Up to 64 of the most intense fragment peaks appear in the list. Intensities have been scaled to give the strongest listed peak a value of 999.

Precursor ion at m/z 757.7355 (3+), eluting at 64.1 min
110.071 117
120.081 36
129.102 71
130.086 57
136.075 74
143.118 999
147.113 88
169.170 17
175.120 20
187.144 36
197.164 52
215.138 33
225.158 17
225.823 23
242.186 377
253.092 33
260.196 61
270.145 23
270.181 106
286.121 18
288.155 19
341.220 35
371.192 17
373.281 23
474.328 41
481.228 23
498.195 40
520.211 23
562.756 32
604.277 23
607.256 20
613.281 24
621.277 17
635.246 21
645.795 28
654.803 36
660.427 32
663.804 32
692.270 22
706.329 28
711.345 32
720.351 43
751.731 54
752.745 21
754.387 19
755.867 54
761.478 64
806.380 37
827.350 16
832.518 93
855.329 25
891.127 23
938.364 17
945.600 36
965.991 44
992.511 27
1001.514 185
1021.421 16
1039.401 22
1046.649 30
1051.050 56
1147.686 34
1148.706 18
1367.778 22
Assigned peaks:
m/z 147.113: y1 +K
m/z 260.196: y2 +L
m/z 373.281: y3 +L
m/z 187.144: y3^2+
m/z 474.328: y4 +T
m/z 660.427: y6 +SV
m/z 761.478: y7 +T
m/z 832.518: y8 +A
m/z 945.600: y9 +L
m/z 1046.649: y10 +T
m/z 1147.686: y11 +T
m/z 1367.778: y13 +GY
m/z 965.991: y18^2+
m/z 1001.514: y19^2+ +A
m/z 1051.050: y20^2+ +V
m/z 270.181: b2 +(cam)-IV
m/z 341.220: b3 +A
m/z 481.228: b9^2+
m/z 562.756: b10^2+ +Y
m/z 613.281: b11^2+ +T
m/z 663.804: b12^2+ +T
m/z 720.351: b13^2+ +L
m/z 755.867: b14^2+ +A
m/z 806.380: b15^2+ +T
m/z 129.102: y1-H2O
m/z 130.086: y1-NH3
m/z 992.511: y19-H2O^2+
m/z 604.277: b11-H2O^2+
m/z 654.803: b12-H2O^2+
m/z 711.345: b13-H2O^2+
m/z 143.118: a1
m/z 242.186: a2
m/z 751.731: precursor-H2O^3+
m/z 215.138: TL internal
m/z 253.092: HD internal
m/z 270.145: TSV-H2O internal
m/z 288.155: TSV internal
m/z 110.071: H immonium
m/z 136.075: Y immonium
Best hit: (cam)-IVASSHDHGYTTLATSVTLLK
Match probability: 0.85
Also possible: something unlisted 0.15
PTMs: carbamidomethylation on the N-terminus
Formula: C100H163N27O33
Mass error: -2.6 ppm

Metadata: Sample source (organism): Homo sapiens. The sample: strain: Expi293F; material: purified recombinant PBAF complex bound to acetylated nucleosome; treatment: DSS cross-linking with ADP-BeF3. Proteins were cut into peptides with trypsin. Precursors were fragmented using HCD; instrument: Q Exactive.